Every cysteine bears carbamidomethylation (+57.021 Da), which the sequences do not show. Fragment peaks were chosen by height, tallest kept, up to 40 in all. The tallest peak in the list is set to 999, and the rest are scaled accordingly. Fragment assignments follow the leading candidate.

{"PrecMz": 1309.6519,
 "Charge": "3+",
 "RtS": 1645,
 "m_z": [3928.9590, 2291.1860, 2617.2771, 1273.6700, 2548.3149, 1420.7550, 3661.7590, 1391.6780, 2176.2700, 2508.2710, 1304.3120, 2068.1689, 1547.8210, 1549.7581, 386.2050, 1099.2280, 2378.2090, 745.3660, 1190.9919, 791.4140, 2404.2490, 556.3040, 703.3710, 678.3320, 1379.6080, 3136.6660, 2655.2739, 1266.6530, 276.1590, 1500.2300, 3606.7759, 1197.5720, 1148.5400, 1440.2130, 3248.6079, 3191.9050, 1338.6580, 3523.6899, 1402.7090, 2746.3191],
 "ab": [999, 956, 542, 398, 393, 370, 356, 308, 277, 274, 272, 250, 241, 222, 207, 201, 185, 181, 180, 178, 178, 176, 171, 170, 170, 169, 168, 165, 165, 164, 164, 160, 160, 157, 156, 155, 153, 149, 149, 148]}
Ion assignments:
y7 678.3320
y8 791.4140
y13 1379.6080
y15 1549.7581
y27^2 1391.6780
b5 556.3040
b6 703.3710
b11 1273.6700
b12 1420.7550
b21 2291.1860
b22 2378.2090
b24 2548.3149
b12-H2O 1402.7090
b34-NH3 3606.7759
Rank 1: VTNQIFDTLIQFKPGTSGELTSGLADDWTLDGTTATL, 90%
Mods: none; Elemental formula: C174H272N42O61; Theoretical neutral mass: 3925.9473 Da; Precursor mass error: -3.4 ppm; Intensity explained: 39%; Termini: one end was not made by the enzyme; Residues whose order the peaks leave open: V1-I5, D7-I10, K13-T21, G23-L24, A25-T29, D31-L37

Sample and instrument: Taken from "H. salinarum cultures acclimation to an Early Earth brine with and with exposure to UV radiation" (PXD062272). The sample was obtained from Halobacterium salinarum NRC-1. The sample: strain: NRC-1; material: cell envelope extract; extract: cell envelope proteins, tryptic digest. Proteins were subjected to digestion with trypsin. The instrument used was maXis.